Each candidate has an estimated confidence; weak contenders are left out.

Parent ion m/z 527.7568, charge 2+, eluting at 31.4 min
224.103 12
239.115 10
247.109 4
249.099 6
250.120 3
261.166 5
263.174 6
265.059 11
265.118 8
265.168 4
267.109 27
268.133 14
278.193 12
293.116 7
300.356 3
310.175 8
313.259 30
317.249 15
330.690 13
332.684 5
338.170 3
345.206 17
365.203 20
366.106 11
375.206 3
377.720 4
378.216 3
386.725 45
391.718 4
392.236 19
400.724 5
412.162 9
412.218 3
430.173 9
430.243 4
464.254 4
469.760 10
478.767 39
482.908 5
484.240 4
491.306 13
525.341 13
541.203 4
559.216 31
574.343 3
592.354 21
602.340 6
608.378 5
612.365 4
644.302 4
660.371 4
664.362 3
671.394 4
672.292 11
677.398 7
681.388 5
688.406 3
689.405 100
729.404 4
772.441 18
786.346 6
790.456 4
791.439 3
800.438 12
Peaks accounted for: 278.193 y2 +PR(+6), 392.236 y3 +N, 491.306 y4 +V, 592.354 y5 +T, 689.405 y6 +P, 345.206 y6++, 484.240 y8++ +PT(ph), 366.106 b3 +SPT(ph), 261.166 y2-NH3, 375.206 y3-NH3, 574.343 y5-H2O, 671.394 y6-H2O, 772.441 y7-H3PO4, 386.725 y7-H3PO4++, 268.133 b3-H3PO4, 478.767 prec-H3PO4++, 412.218 int. PTVN
Likeliest peptide: SPT(ph)PTVNPR(+6) [moderate]; alternatively S(ph)PTPTVNPR(+6) [very weak]
Protein: HMG box transcription factor BBX (BBX, Q8WY36); Protein positions: 159-167; Measured neutral mass: 1053.499 Da

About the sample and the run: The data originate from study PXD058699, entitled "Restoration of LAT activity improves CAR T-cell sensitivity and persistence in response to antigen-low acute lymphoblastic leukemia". Sample origin: Homo sapiens. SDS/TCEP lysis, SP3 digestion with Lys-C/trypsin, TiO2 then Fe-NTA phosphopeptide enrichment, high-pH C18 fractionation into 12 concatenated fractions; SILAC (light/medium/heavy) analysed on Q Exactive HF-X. Sample conditions: strain: Jurkat (CD22BBz CAR clone) co-incubated with NALM6; material: cells; time: 15 min co-incubation; extract: phosphopeptides (TiO2 and Fe-NTA enrichment); fraction: high pH fraction 11. Digestion protease: trypsin. MS2 spectra: HCD, acquired on Q Exactive HF-X.